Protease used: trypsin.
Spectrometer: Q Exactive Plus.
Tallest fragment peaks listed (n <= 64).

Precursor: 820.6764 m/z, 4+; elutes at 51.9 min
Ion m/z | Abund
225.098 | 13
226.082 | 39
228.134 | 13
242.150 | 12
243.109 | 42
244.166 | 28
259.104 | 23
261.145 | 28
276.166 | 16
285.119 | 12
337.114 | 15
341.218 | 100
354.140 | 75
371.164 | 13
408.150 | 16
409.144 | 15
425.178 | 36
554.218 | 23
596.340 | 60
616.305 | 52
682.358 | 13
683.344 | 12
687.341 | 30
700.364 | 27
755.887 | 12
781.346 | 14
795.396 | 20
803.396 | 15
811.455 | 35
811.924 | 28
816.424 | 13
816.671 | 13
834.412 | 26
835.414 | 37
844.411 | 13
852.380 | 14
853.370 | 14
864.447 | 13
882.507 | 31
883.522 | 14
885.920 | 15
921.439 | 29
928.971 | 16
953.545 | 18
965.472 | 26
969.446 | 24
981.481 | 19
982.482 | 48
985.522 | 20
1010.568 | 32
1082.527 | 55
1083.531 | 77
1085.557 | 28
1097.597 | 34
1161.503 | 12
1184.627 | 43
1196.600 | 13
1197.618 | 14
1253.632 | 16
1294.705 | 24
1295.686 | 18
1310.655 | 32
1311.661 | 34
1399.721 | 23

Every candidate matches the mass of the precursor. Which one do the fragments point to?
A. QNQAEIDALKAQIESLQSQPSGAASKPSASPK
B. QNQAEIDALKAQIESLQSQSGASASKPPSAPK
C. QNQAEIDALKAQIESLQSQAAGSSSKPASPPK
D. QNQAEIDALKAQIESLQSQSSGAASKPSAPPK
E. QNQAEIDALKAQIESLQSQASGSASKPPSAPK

Option D: QNQAEIDALKAQIESLQSQSSGAASKPSAPPK.

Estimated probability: 0.99
Assignments: 225.098 is b2-H2O, 226.082 is b2-NH3, 242.150 is y7 3+, 243.109 is b2, 244.166 is y2, 341.218 is y3, 354.140 is b3-NH3, 371.164 is b3, 425.178 is b4-NH3, 554.218 is b5-NH3, 596.340 is y6, 700.364 is y15 2+, 755.887 is y16-NH3 2+, 781.346 is b7-H2O, 811.455 is y8, 811.924 is y17-H2O 2+, 816.424 is parent-NH3 4+, 816.671 is parent-NH3 4+ M+1, 852.380 is b8-H2O, 853.370 is b8-NH3, 864.447 is y18 2+, 882.507 is y9, 928.971 is y19 2+, 953.545 is y10, 965.472 is b9-H2O, 985.522 is y20 2+, 1010.568 is y11, 1083.531 is b20-NH3 2+, 1097.597 is y12, 1184.627 is y13, 1310.655 is b12, 1311.661 is b12 M+1, 1399.721 is y15